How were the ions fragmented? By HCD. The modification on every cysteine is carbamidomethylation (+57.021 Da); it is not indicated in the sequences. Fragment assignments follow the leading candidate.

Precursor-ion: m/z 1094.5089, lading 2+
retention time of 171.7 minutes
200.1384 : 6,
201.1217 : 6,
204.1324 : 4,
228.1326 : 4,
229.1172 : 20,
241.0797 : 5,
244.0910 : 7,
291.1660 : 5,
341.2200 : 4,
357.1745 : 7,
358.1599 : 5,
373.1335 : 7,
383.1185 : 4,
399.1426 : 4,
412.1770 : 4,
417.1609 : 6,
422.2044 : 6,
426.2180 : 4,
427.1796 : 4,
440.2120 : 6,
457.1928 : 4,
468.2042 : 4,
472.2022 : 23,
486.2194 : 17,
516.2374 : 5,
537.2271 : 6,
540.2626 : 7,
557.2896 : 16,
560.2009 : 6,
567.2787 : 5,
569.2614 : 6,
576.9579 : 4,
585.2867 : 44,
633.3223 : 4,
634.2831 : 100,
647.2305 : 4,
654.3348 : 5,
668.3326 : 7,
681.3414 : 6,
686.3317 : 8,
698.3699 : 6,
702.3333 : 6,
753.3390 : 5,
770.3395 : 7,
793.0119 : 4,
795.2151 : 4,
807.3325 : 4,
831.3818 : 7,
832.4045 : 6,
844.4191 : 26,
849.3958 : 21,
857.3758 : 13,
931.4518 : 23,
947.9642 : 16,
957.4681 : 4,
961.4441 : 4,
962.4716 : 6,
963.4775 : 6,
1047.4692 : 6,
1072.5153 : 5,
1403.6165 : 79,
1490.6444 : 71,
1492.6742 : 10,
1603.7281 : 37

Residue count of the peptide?
Length: 20 residues.

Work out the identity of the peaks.
int. NI-CO: 200.1384
a2: 201.1217
y2: 204.1324
int. NI: 228.1326
b2: 229.1172
int. EN: 244.0910
y3: 291.1660
int. NII: 341.2200
int. ENI: 357.1745
b3: 358.1599
int. EEN: 373.1335
y4: 422.2044
b4: 472.2022
int. EENI: 486.2194
y5: 537.2271
a5: 557.2896
int. PMEDS: 560.2009
b5-H2O: 567.2787
b5: 585.2867
y6: 634.2831
b6-NH3: 681.3414
b6: 698.3699
y8: 844.4191
y9: 931.4518
y13: 1403.6165
y14: 1490.6444
y15: 1603.7281

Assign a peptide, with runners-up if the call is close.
{"VEENIISPMEDSPIPDMSGK": 0.99}